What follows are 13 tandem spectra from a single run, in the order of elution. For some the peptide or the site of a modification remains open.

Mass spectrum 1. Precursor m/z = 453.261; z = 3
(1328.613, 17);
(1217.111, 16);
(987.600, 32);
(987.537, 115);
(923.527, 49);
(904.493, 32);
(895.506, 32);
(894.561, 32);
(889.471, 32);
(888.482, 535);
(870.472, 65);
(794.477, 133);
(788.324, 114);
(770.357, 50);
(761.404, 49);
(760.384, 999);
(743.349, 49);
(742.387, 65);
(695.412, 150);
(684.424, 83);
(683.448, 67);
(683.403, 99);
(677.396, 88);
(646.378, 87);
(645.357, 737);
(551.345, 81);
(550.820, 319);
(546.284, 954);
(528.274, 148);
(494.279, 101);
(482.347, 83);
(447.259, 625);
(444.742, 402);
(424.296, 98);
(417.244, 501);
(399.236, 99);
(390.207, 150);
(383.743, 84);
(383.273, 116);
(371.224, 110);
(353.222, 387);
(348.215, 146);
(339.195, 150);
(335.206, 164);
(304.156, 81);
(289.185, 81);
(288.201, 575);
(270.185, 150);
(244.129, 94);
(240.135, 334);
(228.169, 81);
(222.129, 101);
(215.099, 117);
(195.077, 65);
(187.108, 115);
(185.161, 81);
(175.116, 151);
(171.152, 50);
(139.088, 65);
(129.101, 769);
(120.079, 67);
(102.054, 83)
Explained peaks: 175.116 [y1+ +R], 288.201 [y2+ +L], 417.244 [y3+ +E], 546.284 [y4+ +E], 645.357 [y5+ +V], 760.384 [y6+ +D], 888.482 [y7+ +K], 444.742 [y7++], 987.537 [y8+ +V], 494.279 [y8++], 550.820 [y9++ +L], 371.224 [b3+ +EKL], 399.236 [y3-H2O+], 528.274 [y4-H2O+], 742.387 [y6-H2O+], 743.349 [y6-NH3+], 870.472 [y7-H2O+], 240.135 [b2-H2O+], 353.222 [b3-H2O+], 695.412 [b6-H2O+], 348.215 [b6-H2O++], 794.477 [b7-H2O+], 923.527 [b8-H2O+], 102.054 [a1+], 447.259 [prec-H2O+++], 228.169 [internal VK], 244.129 [internal KD]
Proposed sequence: EKLVKDVEELR
Estimated confidence: 0.99
Close rivals: n/a
Intensity explained: 70% | Order not fixed by the main ion series: E1-K2

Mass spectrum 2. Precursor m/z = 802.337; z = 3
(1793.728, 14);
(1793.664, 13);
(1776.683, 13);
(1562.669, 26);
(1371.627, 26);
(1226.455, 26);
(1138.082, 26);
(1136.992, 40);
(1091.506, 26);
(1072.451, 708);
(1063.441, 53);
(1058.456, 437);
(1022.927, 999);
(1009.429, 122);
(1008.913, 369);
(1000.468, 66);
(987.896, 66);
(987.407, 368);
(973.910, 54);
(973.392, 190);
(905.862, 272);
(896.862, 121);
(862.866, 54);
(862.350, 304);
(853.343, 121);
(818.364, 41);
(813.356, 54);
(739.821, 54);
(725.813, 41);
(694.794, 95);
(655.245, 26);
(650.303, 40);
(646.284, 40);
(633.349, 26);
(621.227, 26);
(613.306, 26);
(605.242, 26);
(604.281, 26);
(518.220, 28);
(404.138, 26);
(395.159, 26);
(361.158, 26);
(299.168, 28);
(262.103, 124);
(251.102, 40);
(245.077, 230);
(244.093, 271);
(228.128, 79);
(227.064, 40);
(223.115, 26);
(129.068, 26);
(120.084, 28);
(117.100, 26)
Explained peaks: 262.103 [y2+ +QD], 395.159 [b4+], 694.794 [b13++], 862.350 [b16++ +GYD], 905.862 [b17++ +S], 987.407 [b18++ +Y], 1022.927 [b19++ +A], 1072.451 [b20++ +V], 244.093 [y2-H2O+], 245.077 [y2-NH3+], 853.343 [b16-H2O++], 1793.728 [b17-NH3+], 896.862 [b17-H2O++], 1063.441 [b20-H2O++], 251.102 [internal SY]
Proposed sequence: SSGYGDRGSSYRDGYDSYAVQD
Estimated confidence: 0.90
Close rivals: n/a
Intensity explained: 62% | Order not fixed by the main ion series: S1-Y4, G5-D13, G14-D16, Q21-D22

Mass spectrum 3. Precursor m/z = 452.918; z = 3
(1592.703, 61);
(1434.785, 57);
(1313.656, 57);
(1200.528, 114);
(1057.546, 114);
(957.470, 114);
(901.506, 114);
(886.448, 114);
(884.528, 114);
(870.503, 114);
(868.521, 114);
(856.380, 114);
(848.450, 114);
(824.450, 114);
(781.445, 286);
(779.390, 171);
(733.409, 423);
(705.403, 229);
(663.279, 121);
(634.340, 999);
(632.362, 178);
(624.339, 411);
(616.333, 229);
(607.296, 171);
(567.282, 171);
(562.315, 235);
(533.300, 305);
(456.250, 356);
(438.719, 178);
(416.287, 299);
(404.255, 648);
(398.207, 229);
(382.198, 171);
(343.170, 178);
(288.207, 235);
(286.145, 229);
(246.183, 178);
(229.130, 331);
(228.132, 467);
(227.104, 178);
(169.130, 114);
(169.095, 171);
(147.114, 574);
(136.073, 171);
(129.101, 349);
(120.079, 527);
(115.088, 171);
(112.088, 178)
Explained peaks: 147.114 [y1+ +K], 246.183 [y2+ +V], 404.255 [y4+ +TG], 634.340 [y6+ +ET], 733.409 [y7+ +V], 901.506 [y9+ +PA], 228.132 [b2+ +LN], 456.250 [b4+ +VE], 624.339 [b6+ +PA], 616.333 [y6-H2O+], 705.403 [b7-H2O+], 227.104 [internal EP]
Proposed sequence: LNVEPAVETTGVK
Estimated confidence: 0.99
Close rivals: n/a
Intensity explained: 43% | Order not fixed by the main ion series: L1-N2, V3-E4, P5-A6, E8-T9, T10-G11

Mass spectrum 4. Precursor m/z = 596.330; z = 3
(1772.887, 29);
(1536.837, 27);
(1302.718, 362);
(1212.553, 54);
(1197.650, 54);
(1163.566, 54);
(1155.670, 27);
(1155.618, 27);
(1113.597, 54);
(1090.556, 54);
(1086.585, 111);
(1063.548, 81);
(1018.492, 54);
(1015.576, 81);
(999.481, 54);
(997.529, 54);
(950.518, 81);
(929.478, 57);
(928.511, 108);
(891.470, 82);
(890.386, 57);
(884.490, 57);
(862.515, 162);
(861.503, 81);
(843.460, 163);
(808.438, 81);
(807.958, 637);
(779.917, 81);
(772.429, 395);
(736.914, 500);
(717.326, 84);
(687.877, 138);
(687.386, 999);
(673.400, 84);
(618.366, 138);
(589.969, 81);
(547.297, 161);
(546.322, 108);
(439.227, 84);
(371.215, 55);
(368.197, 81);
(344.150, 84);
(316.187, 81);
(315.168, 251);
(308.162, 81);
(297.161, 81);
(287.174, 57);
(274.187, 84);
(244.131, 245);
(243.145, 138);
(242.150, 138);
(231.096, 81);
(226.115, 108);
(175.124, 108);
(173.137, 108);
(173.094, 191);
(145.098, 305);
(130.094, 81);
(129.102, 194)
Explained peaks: 618.366 [y5+], 1302.718 [y12+], 687.386 [y13++ +A], 736.914 [y14++ +V], 772.429 [y15++ +A], 807.958 [y16++ +A], 843.460 [y17++ +A], 173.094 [b2+ +TA], 244.131 [b3+ +A], 315.168 [b4+ +A], 928.511 [y8-NH3+], 1086.585 [y10-NH3+], 226.115 [b3-H2O+], 297.161 [b4-H2O+], 145.098 [a2+], 287.174 [a4+], 242.150 [internal AAV]
Proposed sequence: TAAAVAAQSAVLDRTVSR
Estimated confidence: 0.90
Close rivals: n/a
Intensity explained: 59% | Order not fixed by the main ion series: A7-D13, R14-R18

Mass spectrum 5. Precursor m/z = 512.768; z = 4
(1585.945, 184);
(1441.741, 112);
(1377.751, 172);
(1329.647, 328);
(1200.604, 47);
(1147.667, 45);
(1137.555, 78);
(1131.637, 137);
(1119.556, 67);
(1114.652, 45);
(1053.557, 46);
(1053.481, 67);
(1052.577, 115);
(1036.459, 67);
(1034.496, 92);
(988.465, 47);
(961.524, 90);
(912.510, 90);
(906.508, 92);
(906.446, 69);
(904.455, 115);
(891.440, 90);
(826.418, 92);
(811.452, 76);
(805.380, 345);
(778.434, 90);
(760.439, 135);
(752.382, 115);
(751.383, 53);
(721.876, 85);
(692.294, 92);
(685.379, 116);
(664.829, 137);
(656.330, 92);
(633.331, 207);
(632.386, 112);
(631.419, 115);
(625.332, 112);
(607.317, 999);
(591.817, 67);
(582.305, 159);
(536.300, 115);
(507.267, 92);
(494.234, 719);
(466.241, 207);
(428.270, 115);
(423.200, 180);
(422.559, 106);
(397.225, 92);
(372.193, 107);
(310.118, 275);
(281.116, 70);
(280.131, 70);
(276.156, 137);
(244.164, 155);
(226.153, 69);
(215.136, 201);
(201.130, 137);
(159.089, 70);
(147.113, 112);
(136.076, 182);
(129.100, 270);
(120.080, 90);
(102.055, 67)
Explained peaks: 147.113 [y1+ +K], 276.156 [y2+ +E], 1052.577 [y8+], 664.829 [y10++ +M(+15.99)E], 1441.741 [y11+ +I], 310.118 [b3+ +GHD], 423.200 [b4+ +L], 494.234 [b5+ +A], 607.317 [b6+ +L], 906.508 [y7-NH3+], 582.305 [y9-H2O++], 466.241 [a5+], 102.055 [E immonium], 136.076 [Y immonium]
Proposed sequence: GHDLALIM(+15.99)EEIRSKYEK
Estimated confidence: 0.99
Close rivals: n/a
Intensity explained: 39% | Order not fixed by the main ion series: G1-D3, M8-E9, E10-Y15

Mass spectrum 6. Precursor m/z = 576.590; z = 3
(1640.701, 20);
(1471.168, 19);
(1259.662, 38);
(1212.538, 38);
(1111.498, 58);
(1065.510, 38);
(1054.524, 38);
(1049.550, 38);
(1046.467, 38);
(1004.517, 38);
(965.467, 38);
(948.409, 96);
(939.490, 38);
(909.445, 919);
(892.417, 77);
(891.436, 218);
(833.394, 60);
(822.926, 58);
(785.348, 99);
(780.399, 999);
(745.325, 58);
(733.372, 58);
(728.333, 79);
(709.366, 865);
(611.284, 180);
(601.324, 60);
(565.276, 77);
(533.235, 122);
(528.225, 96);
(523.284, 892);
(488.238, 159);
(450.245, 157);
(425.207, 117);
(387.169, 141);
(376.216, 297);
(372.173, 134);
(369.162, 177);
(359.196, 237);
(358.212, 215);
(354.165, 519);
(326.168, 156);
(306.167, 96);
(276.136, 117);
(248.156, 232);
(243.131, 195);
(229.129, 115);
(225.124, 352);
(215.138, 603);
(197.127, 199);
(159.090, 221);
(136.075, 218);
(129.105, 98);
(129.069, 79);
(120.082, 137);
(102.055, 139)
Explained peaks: 450.245 [y4+], 565.276 [y5+ +D], 728.333 [y6+ +Y], 785.348 [y7+ +G], 948.409 [y8+ +Y], 1111.498 [y9+ +Y], 102.055 [E immonium], 120.082 [F immonium], 136.075 [Y immonium]
Proposed sequence: ASSEEIYYGYDGAFR
Estimated confidence: 0.90
Close rivals: n/a
Intensity explained: 10% | Order not fixed by the main ion series: A1-I6, G12-R15

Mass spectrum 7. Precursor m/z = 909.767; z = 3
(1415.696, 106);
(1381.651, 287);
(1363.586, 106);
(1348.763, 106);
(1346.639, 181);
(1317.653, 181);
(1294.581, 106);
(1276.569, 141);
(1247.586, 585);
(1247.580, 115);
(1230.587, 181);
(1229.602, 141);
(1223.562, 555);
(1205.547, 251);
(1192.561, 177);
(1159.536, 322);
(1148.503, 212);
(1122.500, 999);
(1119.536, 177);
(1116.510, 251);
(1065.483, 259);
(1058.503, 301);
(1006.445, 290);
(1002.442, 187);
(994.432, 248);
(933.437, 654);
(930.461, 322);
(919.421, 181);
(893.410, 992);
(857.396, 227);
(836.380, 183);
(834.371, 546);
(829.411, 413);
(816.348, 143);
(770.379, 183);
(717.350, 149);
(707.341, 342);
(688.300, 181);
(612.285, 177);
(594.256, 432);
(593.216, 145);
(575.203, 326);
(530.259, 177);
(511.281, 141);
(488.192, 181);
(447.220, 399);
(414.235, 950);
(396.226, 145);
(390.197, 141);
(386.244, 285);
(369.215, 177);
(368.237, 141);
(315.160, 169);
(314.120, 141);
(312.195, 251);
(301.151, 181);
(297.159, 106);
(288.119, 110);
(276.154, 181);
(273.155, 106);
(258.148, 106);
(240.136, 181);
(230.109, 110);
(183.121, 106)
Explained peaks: 276.154 [y2+ +EK], 390.197 [y3+ +N], 447.220 [y4+ +G], 594.256 [y5+ +M(+15.99)], 707.341 [y6+ +I], 836.380 [y7+ +E], 893.410 [y8+ +G], 994.432 [y9+ +T], 1065.483 [y10+ +A], 1122.500 [y11+ +G], 1223.562 [y12+ +T], 612.285 [y12++], 1294.581 [y13+ +A], 1381.651 [y14+ +S], 301.151 [b4+], 414.235 [b5+ +L], 511.281 [b6+ +P], 919.421 [b10+], 1006.445 [b11+ +S], 1119.536 [b12+ +I], 1247.586 [b13+ +Q], 1346.639 [b14+ +V], 258.148 [y2-H2O+], 530.259 [y5-CH4SO+], 1205.547 [y12-H2O+], 1276.569 [y13-H2O+], 1148.503 [y23-H2O++], 396.226 [b5-H2O+], 1229.602 [b13-H2O+], 1230.587 [b13-NH3+], 1415.696 [b15-H2O+], 273.155 [a4+], 288.119 [internal TGE]
Proposed sequence: SGVGLPSM(+15.99)SSSIQVSATGATGEIM(+15.99)GNEK
Estimated confidence: 0.99
Close rivals: n/a
Intensity explained: 58% | Order not fixed by the main ion series: S1-G4, S7-S10, E27-K28

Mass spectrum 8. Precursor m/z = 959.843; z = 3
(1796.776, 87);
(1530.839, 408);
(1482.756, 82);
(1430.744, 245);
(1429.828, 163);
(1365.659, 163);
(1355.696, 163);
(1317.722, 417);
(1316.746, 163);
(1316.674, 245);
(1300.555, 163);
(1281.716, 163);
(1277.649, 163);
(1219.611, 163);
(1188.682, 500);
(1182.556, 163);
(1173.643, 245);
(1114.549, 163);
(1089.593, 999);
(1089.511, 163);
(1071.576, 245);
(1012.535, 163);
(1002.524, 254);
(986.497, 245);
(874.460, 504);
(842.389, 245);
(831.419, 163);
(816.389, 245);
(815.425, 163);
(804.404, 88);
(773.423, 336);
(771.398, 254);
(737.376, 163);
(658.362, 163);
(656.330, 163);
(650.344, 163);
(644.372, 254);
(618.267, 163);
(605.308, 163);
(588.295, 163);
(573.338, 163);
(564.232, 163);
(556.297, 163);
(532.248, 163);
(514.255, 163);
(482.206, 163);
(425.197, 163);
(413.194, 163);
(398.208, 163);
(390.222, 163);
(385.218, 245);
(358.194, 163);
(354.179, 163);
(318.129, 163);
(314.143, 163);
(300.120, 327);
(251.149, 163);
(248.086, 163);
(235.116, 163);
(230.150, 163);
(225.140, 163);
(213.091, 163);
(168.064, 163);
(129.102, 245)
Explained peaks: 644.372 [y5+], 773.423 [y6+ +E], 874.460 [y7+ +T], 1089.593 [y9+ +SK], 1429.828 [y12+ +LQV], 1530.839 [y13+ +T], 1173.643 [y21++], 318.129 [b3+ +SET], 1002.524 [b19++], 1071.576 [y9-H2O+], 650.344 [y11-NH3++], 300.120 [b3-H2O+], 514.255 [b5-H2O+], 771.398 [b7-H2O+], 1012.535 [b10-H2O+]
Proposed sequence: SETLTKEVAASTETLQVSKTEINELR
Estimated confidence: 0.90
Close rivals: n/a
Intensity explained: 34% | Order not fixed by the main ion series: S1-T3, L4-T5, K6-E13, L15-V17, S18-K19, I22-R26

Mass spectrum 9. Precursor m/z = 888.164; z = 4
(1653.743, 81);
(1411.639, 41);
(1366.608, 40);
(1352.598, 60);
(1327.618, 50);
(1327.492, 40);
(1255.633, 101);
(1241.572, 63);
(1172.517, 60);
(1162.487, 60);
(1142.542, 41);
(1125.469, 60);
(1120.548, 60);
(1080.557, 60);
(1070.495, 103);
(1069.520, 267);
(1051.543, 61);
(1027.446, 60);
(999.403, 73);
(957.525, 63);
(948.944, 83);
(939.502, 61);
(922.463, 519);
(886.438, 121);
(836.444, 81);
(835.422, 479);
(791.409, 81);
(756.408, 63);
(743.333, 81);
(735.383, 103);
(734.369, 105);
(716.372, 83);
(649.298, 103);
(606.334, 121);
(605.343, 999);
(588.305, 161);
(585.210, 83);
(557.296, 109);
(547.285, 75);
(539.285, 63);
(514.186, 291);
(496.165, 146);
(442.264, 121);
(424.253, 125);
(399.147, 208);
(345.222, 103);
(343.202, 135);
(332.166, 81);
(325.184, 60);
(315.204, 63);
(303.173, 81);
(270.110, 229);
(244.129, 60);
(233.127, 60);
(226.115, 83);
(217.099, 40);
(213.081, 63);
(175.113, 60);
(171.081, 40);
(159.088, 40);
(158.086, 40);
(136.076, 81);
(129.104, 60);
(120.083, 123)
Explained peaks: 345.222 [y3+ +AVR], 605.343 [y5+ +PY], 303.173 [y5++], 734.369 [y6+ +E], 835.422 [y7+ +T], 922.463 [y8+ +S], 1069.520 [y9+ +F], 1653.743 [y15+], 244.129 [b2+ +DK], 343.202 [b3+ +V], 442.264 [b4+ +V], 557.296 [b5+ +D], 1120.548 [b10+], 948.944 [b16++], 588.305 [y5-NH3+], 716.372 [y6-H2O+], 1366.608 [y12-H2O+], 226.115 [b2-H2O+], 325.184 [b3-H2O+], 424.253 [b4-H2O+], 539.285 [b5-H2O+], 315.204 [a3+], 270.110 [internal PGD], 399.147 [internal PGDE], 585.210 [internal PGDEDA], 120.083 [F immonium], 136.076 [Y immonium]
Proposed sequence: DKVVDVVDSYQYKDNQPGDEDAFSTEPYAVR
Estimated confidence: 0.90
Close rivals: n/a
Intensity explained: 62% | Protein match: Deoxyribonuclease (LOC122141485, A0A9Q9XN65) | Order not fixed by the main ion series: D1-K2, V6-Y10, Q11-Q16, P17-A22, P27-Y28, A29-R31

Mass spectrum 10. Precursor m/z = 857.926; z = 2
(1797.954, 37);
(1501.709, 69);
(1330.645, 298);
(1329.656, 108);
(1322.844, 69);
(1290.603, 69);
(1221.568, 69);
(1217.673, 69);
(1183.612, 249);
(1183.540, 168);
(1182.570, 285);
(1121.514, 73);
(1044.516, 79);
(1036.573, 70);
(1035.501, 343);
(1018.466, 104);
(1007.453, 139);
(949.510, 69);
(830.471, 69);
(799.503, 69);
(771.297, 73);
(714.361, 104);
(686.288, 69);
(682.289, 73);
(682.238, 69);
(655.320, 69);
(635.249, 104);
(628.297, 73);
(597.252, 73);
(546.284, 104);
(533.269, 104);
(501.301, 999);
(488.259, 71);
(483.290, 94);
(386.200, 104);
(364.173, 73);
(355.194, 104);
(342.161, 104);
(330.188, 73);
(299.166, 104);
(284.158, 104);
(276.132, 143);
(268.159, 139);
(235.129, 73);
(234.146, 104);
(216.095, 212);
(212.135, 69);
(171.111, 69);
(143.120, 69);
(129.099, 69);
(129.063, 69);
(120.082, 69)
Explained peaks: 234.146 [y2+ +SK], 501.301 [y5+ +PGI], 1035.501 [y10+], 1182.570 [y11+ +F], 1329.656 [y12+ +F], 171.111 [b2+ +AV], 386.200 [b4+ +SQ], 533.269 [b5+ +F], 483.290 [y5-H2O+], 1018.466 [y10-NH3+], 143.120 [a2+], 355.194 [internal PGIS], 120.082 [F immonium]
Proposed sequence: AVSQFFSSSC(+57.02)IPGISK
Estimated confidence: 0.90
Close rivals: n/a
Intensity explained: 40% | Order not fixed by the main ion series: A1-V2, S3-Q4, S7-I11, P12-I14, S15-K16

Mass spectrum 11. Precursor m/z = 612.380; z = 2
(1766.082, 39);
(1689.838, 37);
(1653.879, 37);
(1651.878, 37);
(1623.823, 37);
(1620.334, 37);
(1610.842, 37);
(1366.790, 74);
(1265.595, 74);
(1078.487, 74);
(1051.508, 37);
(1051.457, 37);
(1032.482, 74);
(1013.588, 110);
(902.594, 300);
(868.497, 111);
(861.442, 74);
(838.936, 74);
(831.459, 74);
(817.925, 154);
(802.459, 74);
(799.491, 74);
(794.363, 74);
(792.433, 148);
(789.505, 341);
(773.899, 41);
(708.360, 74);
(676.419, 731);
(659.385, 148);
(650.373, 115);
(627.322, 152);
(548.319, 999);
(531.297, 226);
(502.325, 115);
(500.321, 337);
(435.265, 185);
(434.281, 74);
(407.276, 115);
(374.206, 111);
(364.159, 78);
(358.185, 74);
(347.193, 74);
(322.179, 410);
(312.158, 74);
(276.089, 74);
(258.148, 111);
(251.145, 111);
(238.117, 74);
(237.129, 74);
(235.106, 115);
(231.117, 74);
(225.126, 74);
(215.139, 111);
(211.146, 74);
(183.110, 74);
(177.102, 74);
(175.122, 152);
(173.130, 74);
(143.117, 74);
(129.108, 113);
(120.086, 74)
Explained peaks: 175.122 [y1+ +R], 548.319 [y4+ +PYL], 676.419 [y5+ +K], 789.505 [y6+ +I], 902.594 [y7+ +L], 500.321 [y8++ +P], 225.126 [b2+ +(-17.03)-QL], 322.179 [b3+ +P], 435.265 [b4+ +L], 531.297 [y4-NH3+], 659.385 [y5-NH3+], 211.146 [internal LP]
Proposed sequence: (-17.03)-QLPLIKPYLR
Estimated confidence: 0.99
Close rivals: n/a
Intensity explained: 50% | Order not fixed by the main ion series: Q1-L2, P7-L9

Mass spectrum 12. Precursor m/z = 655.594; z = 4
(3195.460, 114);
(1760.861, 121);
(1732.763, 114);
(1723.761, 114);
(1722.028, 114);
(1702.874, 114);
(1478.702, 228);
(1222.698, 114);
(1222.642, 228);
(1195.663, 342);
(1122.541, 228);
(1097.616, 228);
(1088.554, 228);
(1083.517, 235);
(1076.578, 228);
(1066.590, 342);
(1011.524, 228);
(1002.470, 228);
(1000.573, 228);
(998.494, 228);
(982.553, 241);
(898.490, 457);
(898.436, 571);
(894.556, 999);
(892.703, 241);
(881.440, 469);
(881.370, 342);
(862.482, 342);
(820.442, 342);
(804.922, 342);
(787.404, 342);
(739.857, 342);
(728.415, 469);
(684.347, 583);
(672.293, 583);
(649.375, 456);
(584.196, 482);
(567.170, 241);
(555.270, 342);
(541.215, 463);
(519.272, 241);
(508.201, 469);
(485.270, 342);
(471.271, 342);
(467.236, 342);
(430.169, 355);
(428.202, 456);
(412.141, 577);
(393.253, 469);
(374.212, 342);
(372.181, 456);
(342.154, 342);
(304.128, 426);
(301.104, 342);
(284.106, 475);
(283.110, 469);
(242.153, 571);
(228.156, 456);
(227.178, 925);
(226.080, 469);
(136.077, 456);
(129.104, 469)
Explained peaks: 393.253 [y3+ +FVK], 894.556 [y7+], 1066.590 [y9+ +GD], 684.347 [y12++ +GDE], 804.922 [y14++ +LQ], 227.178 [b2+ +II], 898.436 [b8+], 1011.524 [b9+ +I], 129.104 [y1-H2O+], 1478.702 [y13-NH3+], 739.857 [y13-NH3++], 881.440 [b8-NH3+], 372.181 [internal IEE], 374.212 [internal PYL], 649.375 [internal PYLKF], 136.077 [Y immonium]
Proposed sequence: IIIEEGNEILQGDEGDPYLKFVK
Estimated confidence: 0.90
Close rivals: n/a
Intensity explained: 34% | Order not fixed by the main ion series: I3-E8, L10-Q11, G12-E14, G15-D16, P17-K20, F21-K23

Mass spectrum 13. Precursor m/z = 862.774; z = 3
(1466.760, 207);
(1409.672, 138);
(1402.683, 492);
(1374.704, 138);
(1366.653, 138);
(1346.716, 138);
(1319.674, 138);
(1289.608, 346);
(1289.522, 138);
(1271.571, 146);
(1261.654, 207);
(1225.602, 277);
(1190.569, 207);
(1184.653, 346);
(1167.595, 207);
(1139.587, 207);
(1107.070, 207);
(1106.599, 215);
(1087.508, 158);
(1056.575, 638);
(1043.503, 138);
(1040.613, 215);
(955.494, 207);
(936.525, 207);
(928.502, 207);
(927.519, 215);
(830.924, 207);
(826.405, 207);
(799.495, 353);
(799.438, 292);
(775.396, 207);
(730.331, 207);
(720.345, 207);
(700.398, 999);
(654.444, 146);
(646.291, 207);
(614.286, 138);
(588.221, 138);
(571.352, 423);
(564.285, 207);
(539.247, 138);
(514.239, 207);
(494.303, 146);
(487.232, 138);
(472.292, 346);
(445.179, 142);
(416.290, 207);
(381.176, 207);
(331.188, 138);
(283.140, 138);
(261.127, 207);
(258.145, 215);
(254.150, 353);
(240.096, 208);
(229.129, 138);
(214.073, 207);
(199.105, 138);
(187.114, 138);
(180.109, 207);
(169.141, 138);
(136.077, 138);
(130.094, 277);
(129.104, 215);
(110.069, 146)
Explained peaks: 472.292 [y4+], 571.352 [y5+ +V], 700.398 [y6+ +E], 928.502 [y8+ +EV], 1056.575 [y9+ +Q], 1107.070 [y18++], 1043.503 [b8+], 1289.608 [b10+ +VM(+15.99)], 1402.683 [b11+ +L], 1167.595 [y10-NH3+], 1225.602 [b10-CH4SO+], 1271.571 [b10-H2O+]
Proposed sequence: LMEWTRPEVM(+15.99)LQQEVEVSLPR
Estimated confidence: 0.75
Close rivals: LM(+15.99)EWTRPEVMLQQEVEVSLPR, probability 0.10

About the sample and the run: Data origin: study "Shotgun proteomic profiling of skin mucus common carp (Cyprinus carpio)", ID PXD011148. In terms of species, the sample is from Cyprinus carpio. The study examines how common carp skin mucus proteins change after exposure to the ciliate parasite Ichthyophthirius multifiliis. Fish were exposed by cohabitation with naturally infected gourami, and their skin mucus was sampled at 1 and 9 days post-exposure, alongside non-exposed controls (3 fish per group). Mucus solubilized in urea/thiourea/CHAPS lysis buffer, sonicated; 1D SDS-PAGE, silver staining, in-gel trypsin digestion; nano-LC on a 25 cm PepMap C18 column, TripleTOF 5600+ with IDA library runs and SWATH quantification. Sample details: material: skin mucus; treatment: Ichthyophthirius multifiliis exposure by cohabitation; time: 9 days post-exposure; group: exposed 9 days. Digestion was done with trypsin. Measurements were performed with TripleTOF 5600 as the instrument.